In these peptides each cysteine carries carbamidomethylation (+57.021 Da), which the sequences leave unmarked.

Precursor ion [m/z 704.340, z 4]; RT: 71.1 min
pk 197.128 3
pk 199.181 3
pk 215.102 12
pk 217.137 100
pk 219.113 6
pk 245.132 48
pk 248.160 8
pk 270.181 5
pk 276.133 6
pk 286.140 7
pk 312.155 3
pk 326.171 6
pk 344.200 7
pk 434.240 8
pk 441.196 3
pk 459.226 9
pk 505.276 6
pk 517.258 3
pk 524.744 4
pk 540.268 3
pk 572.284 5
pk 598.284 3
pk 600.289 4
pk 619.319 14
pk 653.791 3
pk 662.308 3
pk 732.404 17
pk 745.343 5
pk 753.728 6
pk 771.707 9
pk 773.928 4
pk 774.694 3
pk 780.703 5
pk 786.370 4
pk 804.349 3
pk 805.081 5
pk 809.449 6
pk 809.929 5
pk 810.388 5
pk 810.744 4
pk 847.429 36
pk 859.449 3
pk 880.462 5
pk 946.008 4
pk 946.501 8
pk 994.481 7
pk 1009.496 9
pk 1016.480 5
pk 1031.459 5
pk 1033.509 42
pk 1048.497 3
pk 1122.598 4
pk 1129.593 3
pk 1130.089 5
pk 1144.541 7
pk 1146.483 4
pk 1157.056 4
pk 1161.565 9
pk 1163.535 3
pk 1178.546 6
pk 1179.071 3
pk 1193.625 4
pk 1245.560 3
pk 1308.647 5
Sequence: none found
Measured neutral mass: 2813.331 Da

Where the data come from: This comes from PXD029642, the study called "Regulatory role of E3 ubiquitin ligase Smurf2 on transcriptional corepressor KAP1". Species: Homo sapiens. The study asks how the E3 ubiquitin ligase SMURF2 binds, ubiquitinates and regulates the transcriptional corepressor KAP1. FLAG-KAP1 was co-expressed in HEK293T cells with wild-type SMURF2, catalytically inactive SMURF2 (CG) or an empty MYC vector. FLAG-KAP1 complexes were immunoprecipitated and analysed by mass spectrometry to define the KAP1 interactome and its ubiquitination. Sample conditions: strain: HEK293T; material: cells; genotype: FLAG-KAP1 overexpression. Digestion of the proteins employed trypsin. How were the spectra acquired? On Q Exactive, using HCD.